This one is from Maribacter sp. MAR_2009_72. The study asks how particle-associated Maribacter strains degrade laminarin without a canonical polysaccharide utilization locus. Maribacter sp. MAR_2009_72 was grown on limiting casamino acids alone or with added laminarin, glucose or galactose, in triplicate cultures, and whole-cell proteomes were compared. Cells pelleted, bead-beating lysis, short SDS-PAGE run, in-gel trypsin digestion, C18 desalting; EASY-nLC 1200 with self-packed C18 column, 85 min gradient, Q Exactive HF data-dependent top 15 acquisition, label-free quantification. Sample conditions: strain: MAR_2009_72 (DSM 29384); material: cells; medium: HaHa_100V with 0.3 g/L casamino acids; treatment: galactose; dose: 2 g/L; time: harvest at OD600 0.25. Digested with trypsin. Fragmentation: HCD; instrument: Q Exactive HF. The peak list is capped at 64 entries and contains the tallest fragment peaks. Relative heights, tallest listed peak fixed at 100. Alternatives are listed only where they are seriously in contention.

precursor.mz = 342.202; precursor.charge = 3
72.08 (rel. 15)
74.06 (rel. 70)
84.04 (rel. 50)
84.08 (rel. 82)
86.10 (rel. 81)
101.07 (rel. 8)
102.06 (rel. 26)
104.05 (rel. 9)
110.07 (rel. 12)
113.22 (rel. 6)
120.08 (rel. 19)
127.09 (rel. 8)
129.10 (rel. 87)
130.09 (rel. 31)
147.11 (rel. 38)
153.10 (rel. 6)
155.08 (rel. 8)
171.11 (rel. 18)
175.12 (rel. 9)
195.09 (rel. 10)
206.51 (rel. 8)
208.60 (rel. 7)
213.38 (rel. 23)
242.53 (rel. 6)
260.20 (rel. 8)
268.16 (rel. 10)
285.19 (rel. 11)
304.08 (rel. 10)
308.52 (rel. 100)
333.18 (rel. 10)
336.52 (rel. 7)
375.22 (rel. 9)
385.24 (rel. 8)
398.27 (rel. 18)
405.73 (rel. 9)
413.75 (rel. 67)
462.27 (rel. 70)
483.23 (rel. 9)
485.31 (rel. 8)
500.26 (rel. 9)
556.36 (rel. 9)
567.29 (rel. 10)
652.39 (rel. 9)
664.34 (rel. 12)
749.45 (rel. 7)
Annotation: 308.52 -> y8³⁺ | 129.10 -> y1-H2O | 84.08 -> Imm-K-NH3 | 86.10 -> Imm-L/I | 74.06 -> y1²⁺ | 462.27 -> y8²⁺ | 413.75 -> y7²⁺ | 84.04 -> Imm-Q-NH3 | 147.11 -> y1 | 130.09 -> y1-NH3 | 171.11 -> a2 | 385.24 -> y6²⁺ | 485.31 -> y4 | 260.20 -> y2 | 101.07 -> Imm-Q
Interpretation: TPGQRPQLK (confident)
Mods: none | Molecular formula: C44H77N15O13 | Calculated monoisotopic mass: 1023.5825 Da | Explained intensity: 69% | Backbone bonds with an ion: 6 of 8 | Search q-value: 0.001 | Protein: Glutamate synthase (NADH) small subunit (SAMN05192540_0468, A0A1H4JN48) | Residues: 377-385 | Neutral mass: 1023.584 Da | Stretches of unproven order: Q4-R5, P6-Q7